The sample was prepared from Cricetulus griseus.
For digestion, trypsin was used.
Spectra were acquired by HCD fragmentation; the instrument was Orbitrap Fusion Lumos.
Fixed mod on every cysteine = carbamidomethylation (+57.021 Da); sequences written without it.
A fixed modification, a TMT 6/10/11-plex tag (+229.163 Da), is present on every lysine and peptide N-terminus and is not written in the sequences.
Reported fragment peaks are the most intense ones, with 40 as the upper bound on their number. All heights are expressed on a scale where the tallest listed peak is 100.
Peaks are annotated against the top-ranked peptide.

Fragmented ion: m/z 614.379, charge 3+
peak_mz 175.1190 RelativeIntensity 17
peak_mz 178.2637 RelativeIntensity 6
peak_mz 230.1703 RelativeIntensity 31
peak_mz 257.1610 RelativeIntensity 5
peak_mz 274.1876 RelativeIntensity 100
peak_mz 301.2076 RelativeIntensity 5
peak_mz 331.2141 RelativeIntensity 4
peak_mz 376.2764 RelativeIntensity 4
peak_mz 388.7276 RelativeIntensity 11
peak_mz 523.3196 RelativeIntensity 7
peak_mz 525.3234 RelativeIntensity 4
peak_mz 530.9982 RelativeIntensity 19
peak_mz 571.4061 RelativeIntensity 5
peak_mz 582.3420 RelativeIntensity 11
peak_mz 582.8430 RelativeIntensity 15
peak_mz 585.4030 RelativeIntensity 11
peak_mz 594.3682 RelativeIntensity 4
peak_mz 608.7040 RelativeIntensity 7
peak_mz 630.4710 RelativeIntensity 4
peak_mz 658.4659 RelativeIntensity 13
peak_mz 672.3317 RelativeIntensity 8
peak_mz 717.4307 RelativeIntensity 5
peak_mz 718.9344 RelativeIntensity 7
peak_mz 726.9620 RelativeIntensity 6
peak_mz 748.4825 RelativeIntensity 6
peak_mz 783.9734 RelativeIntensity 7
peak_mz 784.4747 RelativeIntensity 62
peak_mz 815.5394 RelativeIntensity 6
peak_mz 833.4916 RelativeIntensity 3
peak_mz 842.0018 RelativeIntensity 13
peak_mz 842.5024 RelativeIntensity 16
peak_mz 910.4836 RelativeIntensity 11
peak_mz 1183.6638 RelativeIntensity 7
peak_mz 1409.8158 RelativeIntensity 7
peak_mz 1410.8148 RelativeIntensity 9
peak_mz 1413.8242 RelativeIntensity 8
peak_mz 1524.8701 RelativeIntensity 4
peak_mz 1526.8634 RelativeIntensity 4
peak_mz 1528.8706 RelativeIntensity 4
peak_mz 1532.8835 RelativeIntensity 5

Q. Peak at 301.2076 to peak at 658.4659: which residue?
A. The interval measures 357.2583 and matches lysine (K) with a TMT 6/10/11-plex tag, residue mass 357.2579.

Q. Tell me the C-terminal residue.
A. That is arginine (R).

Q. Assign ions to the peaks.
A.
y(2): 274.1876
b(9)^2+: 784.4747
cleaved tag: 230.1703
y(1): 175.1190
b(2): 658.4659
b(5)^2+: 585.4030
y(6): 672.3317
y(9): 1183.6638
precursor-NH3^3+: 608.7040
b(8)^2+: 726.9620
y(2)-NH3: 257.1610
b(1): 301.2076
a(2): 630.4710

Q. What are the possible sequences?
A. AKPGKPGEDVR [high]

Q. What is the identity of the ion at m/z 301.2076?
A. The peak at m/z 301.2076 is assigned to b(1), which represents the first residue (A), charge 1+.

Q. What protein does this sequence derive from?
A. Succinyl-CoA:3-ketoacid-coenzyme A transferase (H671_2g6092, A0A061IF68), residues 236 to 246.

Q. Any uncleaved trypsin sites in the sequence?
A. There are none.

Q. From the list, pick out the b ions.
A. b1, b2, b5, b8 and b9.